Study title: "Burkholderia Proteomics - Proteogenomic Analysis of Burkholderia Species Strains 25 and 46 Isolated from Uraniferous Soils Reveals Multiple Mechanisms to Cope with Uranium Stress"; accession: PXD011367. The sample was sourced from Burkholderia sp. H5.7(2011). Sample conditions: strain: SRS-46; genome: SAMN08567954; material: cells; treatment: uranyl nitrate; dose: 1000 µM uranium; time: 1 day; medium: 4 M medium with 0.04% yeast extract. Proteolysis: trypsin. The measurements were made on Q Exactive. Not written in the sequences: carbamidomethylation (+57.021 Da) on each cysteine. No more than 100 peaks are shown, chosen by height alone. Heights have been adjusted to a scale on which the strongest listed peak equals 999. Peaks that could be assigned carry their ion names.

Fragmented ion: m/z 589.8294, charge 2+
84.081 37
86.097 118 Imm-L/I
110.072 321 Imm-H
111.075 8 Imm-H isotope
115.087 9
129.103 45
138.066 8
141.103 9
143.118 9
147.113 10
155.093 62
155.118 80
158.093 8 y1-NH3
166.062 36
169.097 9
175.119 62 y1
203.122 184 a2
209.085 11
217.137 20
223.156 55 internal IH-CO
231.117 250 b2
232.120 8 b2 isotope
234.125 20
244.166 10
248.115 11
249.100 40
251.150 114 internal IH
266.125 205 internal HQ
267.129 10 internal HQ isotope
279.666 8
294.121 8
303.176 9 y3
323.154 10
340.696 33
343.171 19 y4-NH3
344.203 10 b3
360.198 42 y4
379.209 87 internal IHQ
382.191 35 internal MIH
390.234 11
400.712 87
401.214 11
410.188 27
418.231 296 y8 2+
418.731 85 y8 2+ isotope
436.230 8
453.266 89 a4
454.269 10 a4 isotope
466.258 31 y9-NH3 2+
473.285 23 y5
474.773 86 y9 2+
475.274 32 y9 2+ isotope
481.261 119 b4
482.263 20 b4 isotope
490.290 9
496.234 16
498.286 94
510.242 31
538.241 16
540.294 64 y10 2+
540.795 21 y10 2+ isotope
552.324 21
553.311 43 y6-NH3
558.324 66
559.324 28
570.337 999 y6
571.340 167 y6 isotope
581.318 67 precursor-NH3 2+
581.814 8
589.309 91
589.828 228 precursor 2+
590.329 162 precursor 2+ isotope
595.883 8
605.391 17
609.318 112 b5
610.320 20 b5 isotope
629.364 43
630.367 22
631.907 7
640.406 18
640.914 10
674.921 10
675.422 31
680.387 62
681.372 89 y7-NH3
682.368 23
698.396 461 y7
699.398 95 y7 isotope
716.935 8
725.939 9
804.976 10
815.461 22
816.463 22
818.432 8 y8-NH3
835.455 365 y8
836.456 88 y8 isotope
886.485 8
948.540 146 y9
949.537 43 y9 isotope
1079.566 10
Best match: VMIHQPLGGAR
ID confidence: very strong
Runners-up: none
Calculated mass: 1177.6390 Da; Precursor error: +4.5 ppm; Share of listed intensity explained: 80%; Residues whose order the peaks leave open: G9-A10